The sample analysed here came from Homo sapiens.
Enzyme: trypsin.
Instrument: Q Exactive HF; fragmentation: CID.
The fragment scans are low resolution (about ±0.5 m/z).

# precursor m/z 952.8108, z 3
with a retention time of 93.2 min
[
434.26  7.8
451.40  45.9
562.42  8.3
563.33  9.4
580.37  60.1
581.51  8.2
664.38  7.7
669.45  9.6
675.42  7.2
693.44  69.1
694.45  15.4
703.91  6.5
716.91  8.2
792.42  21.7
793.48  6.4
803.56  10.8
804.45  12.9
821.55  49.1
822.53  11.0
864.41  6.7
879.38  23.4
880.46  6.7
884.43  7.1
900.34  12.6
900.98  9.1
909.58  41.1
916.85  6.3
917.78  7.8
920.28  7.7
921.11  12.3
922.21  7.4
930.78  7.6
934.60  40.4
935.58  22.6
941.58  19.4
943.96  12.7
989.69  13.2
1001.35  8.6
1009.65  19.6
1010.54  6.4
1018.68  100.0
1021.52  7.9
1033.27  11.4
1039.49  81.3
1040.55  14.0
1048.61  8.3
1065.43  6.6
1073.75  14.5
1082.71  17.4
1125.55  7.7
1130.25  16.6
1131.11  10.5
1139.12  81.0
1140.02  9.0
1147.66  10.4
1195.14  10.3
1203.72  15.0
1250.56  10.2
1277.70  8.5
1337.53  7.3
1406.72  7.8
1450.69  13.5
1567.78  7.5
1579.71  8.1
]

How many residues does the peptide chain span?
Length: 19 residues.

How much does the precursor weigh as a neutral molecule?
2855.411 Da, found by subtracting 1.00728 from the m/z and multiplying the difference by 3.

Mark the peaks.
451.40 y1, 562.42 y2-H2O, 563.33 b2, 580.37 y2, 581.51 y2 isotope, 664.38 b3, 669.45 b9++, 675.42 y3-H2O, 693.44 y3, 694.45 y3 isotope, 703.91 y9++, 716.91 b10-H2O++, 792.42 b4, 793.48 b4 isotope, 821.55 y4, 822.53 y4 isotope, 879.38 b5, 880.46 b5 isotope, 909.58 y13++, 934.60 y5, 935.58 y5 isotope, 989.69 y14++, 1009.65 b15-H2O++, 1018.68 b15++, 1021.52 b6-H2O, 1033.27 y15++, 1039.49 b6, 1040.55 b6 isotope, 1048.61 y6, 1073.75 b16-H2O++, 1082.71 b16++, 1130.25 b17-H2O++, 1139.12 b17++, 1147.66 y17++, 1203.72 b18++, 1250.56 b8, 1277.70 y8, 1337.53 b9, 1406.72 y9, 1450.69 b10, 1579.71 b11

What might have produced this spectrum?
[TMTpro]-EETQSC[Carbamidomethyl]PNSLEDNNLQLEK[TMTpro]
Assignment confidence: 0.99

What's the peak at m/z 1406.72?
Peak m/z 1406.72 -> y9: the last 9 residues (EDNNLQLEK), charge 1+.